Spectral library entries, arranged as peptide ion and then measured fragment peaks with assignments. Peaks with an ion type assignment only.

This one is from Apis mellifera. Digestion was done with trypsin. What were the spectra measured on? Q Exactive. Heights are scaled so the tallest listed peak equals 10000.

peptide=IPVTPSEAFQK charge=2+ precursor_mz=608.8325
* 806.404 : 10000 [y7]
* 907.451 : 7803 [y8]
* 169.133 : 4417 [int(PV-CO)]
* 129.102 : 3850 [y1-H2O]
* 197.128 : 3833 [int(PV)]
* 120.081 : 3245 [imm F]
* 147.113 : 3113 [y1]
* 183.149 : 2769 [a2]
* 211.144 : 2305 [b2]
* 275.172 : 2156 [y2]
* 298.175 : 1931 [int(PVT)]
* 1006.516 : 1825 [y9]
* 493.275 : 1700 [y4]
* 130.086 : 1589 [y1-NH3]
* 709.347 : 1499 [y6]
* 422.237 : 1168 [y3]
* 1103.559 : 655 [y10]
* 403.708 : 579 [y7 2+]
* 385.172 : 577 [int(PSEA)]
* 258.144 : 536 [y2-NH3]
* 201.124 : 512 [int(VT)]
* 280.166 : 451 [int(PVT-H2O)]
* 660.295 : 449 [int(PSEAFQ)]
Confidence: 99%

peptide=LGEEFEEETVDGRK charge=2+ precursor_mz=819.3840
* 1062.495 : 10000 [y9]
* 1209.563 : 7626 [y10]
* 360.233 : 7218 [y3]
* 129.102 : 5874 [y1-H2O]
* 804.413 : 5352 [y7]
* 933.460 : 4558 [y8]
* 300.155 : 3606 [b3]
* 675.374 : 2102 [y6]
* 475.264 : 1855 [y4]
* 171.112 : 1584 [b2]
* 147.112 : 1514 [y1]
* 316.110 : 1480 [int(GEE)]
* 429.196 : 1298 [b4]
* 120.081 : 1005 [imm F]
Confidence: 99%

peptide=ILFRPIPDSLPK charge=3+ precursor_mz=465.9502
* 244.165 : 10000 [y2]
* 1011.597 : 5327 [a9]
* 199.180 : 3284 [a2]
* 129.102 : 2681 [y1-H2O]
* 1039.593 : 2632 [b9]
* 656.362 : 2100 [y6]
* 226.155 : 2039 [y2-H2O]
* 147.113 : 1885 [y1]
* 1282.750 : 1827 [y11]
* 1169.673 : 1731 [y10]
* 712.490 : 1653 [a6]
* 627.397 : 1281 [b5]
* 444.280 : 1252 [y4]
* 514.314 : 1151 [int(LFRP)]
* 599.405 : 1130 [a5]
* 300.119 : 1032 [int(PDS)]
* 417.263 : 983 [int(LFR)]
* 120.081 : 921 [imm F]
* 130.086 : 756 [y1-NH3]
* 740.480 : 715 [b6]
* 227.178 : 635 [b2]
* 530.346 : 552 [b4]
* 866.490 : 506 [y8]
* 413.202 : 372 [int(IPDS)]
* 282.109 : 359 [int(PDS-H2O)]
* 559.307 : 220 [y5]
* 357.249 : 197 [y3]
* 265.676 : 181 [b4 2+]
* 1022.599 : 161 [y9]
Confidence: 99%